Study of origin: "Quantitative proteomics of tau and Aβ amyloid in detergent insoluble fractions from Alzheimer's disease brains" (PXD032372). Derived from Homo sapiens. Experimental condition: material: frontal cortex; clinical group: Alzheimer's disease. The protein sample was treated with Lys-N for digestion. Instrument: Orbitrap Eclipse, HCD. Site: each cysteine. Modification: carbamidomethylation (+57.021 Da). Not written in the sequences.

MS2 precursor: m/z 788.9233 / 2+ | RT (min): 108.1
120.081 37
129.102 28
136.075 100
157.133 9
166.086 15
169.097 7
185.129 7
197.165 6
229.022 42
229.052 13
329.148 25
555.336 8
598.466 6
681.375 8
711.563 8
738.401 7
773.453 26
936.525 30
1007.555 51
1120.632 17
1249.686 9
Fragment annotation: 120.081 [immonium F], 136.075 [immonium Y], 157.133 [internal AL-CO], 166.086 [y1], 185.129 [internal AL], 329.148 [y2], 773.453 [b7], 936.525 [b8], 1007.555 [b9], 1120.632 [b10]
Proposed peptide: KALEIFAYALQYF - confident, 99%
Modified residues: none
Elemental formula: C79H113N15O19
Monoisotopic mass: 1575.8337 Da
Precursor mass error: -1.1 ppm
Backbone bonds with an ion: 6 of 12
Source protein: Heat shock 70 kDa protein 12A (HSPA12A, O43301)
Taxon: Homo sapiens
Order taken from the database: K1-A7